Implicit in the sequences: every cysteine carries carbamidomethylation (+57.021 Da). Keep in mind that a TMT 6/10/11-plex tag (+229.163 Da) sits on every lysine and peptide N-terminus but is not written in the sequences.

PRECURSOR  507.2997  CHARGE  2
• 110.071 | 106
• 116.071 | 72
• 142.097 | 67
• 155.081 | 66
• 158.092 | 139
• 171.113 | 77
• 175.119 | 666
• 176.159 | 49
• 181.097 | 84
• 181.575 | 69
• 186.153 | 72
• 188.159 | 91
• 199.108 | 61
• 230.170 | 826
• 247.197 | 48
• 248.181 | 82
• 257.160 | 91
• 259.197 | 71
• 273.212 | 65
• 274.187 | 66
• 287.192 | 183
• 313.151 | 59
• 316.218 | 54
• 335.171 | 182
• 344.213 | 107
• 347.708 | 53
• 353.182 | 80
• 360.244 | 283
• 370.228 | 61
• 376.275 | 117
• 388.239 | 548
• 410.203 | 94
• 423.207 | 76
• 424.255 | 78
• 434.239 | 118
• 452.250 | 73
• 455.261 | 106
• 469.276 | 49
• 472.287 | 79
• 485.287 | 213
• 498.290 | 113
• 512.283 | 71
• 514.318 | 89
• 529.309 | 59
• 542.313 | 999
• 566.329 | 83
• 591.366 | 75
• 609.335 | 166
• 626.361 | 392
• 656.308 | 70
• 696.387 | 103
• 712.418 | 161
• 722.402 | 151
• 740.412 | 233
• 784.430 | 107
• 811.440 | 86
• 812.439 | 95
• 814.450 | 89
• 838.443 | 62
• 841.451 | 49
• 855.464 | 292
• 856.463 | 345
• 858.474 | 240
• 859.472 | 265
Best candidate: GTPGPTVR
Probability: 99%
Other candidates: -
PTMs: only the fixed ones
Intensity explained: 63%
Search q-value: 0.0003
Protein match: Calpain-5 (Capn5, O08688)
Residues: 43-50
Protein's organism: Mus musculus
Peak labels:
mz,ion
542.313,b4
230.170,whole tag
175.119,y1
388.239,b2
626.361,y6
360.244,a2
740.412,b6
485.287,b3
287.192,b1
609.335,y6-NH3
712.418,a6
722.402,b6-H2O
158.092,y1-NH3
498.290,parent-H2O(2+)
455.261,y4-NH3
257.160,y2-NH3
514.318,a4
181.097,int TP-H2O
353.182,int TPGP
472.287,y4
171.113,int TP-CO
452.250,int PGPTV
259.197,a1
512.283,y5-NH3
155.081,int PG
274.187,y2
370.228,b2-H2O
199.108,int TP
529.309,y5

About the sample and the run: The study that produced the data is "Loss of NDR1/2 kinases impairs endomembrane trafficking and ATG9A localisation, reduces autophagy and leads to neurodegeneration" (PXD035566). The sample material stems from Mus musculus. Protein cleavage by trypsin. Acquisition: HCD on Orbitrap Eclipse.